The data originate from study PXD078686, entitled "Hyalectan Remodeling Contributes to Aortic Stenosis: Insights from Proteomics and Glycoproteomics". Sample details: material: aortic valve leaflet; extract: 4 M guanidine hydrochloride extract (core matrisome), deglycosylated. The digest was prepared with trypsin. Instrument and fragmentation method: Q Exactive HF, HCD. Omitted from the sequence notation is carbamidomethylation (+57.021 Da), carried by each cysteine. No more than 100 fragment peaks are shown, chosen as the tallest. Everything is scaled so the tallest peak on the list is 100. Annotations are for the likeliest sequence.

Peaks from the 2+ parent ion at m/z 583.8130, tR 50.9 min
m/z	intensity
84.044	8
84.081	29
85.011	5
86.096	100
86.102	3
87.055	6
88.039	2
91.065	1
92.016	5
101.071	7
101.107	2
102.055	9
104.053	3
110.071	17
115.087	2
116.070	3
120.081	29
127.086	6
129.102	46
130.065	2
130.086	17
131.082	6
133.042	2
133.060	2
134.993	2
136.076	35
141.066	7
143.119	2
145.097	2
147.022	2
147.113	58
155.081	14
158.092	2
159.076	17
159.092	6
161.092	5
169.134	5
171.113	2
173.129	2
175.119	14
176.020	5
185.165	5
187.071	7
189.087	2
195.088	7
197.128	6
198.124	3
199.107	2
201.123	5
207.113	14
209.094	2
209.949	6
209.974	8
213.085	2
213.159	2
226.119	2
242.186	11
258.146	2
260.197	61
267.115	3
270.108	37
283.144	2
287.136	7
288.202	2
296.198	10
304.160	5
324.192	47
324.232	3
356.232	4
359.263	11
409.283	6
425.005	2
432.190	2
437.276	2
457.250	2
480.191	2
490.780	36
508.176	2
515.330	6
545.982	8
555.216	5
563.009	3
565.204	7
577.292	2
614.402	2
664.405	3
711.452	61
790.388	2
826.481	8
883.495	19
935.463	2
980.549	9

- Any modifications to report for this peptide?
  Negative.

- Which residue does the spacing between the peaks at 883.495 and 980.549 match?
  Observed 97.054, residue mass 97.053, matched to proline (P).

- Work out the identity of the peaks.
  175.119	y(1) +R
288.202	y(2) +L
515.330	y(4) +NL
614.402	y(5) +V
711.452	y(6) +P
356.232	y(6)(2+)
826.481	y(7) +D
883.495	y(8) +G
980.549	y(9) +P
490.780	y(9)(2+)
187.071	b(2) +GE
158.092	y(1)-NH3
159.076	a(2)
270.108	int. PGD
84.044	imm E-H2O
86.096	imm L/I
87.055	imm N
88.039	imm D
102.055	imm E

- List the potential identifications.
  1. GEPGDPVNLLR [almost certain]

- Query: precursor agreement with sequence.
  m/z (calc) = 583.8118; error = +2.0 ppm.

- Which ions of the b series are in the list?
  b2.

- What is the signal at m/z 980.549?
  At m/z 980.549 the ion is y(9), which denotes the last 9 residues (PGDPVNLLR), charge 1+.

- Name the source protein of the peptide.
  Ficolin-3 (FCN3, O75636), residues 75 to 85.